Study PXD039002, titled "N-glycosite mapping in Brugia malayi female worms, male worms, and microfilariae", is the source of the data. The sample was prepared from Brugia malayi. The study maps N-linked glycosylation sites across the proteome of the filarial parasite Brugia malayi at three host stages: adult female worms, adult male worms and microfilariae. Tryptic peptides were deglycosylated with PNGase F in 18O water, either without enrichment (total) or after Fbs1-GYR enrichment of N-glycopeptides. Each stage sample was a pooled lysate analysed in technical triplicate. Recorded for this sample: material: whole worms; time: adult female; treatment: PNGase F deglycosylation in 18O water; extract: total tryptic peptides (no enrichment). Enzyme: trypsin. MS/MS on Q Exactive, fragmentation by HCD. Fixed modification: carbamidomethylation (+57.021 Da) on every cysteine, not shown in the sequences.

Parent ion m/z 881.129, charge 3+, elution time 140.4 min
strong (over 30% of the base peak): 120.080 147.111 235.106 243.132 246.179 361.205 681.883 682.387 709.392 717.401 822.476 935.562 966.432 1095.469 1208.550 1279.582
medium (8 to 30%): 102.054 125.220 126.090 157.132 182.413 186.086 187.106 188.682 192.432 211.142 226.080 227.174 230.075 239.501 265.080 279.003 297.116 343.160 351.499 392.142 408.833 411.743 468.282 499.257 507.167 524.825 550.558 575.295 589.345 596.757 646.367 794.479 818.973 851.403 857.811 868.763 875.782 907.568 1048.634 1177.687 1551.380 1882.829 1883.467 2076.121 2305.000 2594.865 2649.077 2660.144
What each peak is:
* 147.111 = y1
* 246.179 = y2
* 361.205 = y3
* 575.295 = y5
* 851.403 = y7
* 966.432 = y8
* 1095.469 = y9
* 1208.550 = y10
* 1279.582 = y11
* 230.075 = b2
* 343.160 = b3
* 499.257 = b4
* 709.392 = b6
* 822.476 = b7
* 411.743 = b7++
* 935.562 = b8
* 468.282 = b8++
* 1048.634 = b9
* 524.825 = b9++
* 1177.687 = b10
* 589.345 = b10++
* 646.367 = b11++
* 681.883 = b12++
* 717.401 = b13++
* 794.479 = a7
* 907.568 = a8
* 186.086 = int NA
* 211.142 = int PL
* 227.174 = int LL
* 243.132 = int LE
* 392.142 = int EDF
* 507.167 = int DFED
* 102.054 = E immonium
* 120.080 = F immonium
* 682.387 = b12++ isotope
Assignment: DNLRPLLLLENAALEDFEDVDVK
Assignment confidence: 0.99
Chemical formula: C117H189N29O40; Monoisotopic mass: 2640.3647 Da; Share of listed intensity explained: 76%; Backbone bonds with an ion: 18 of 22; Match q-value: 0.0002; From protein: Haloacid dehalogenase-like hydrolase domain-containing protein 2 (Bm4901, A0A0H5S4Y8); Residues: 86-108; Organism: Brugia malayi; Order taken from the database: D1-N2, P5-L6, F17-E18, D19-V20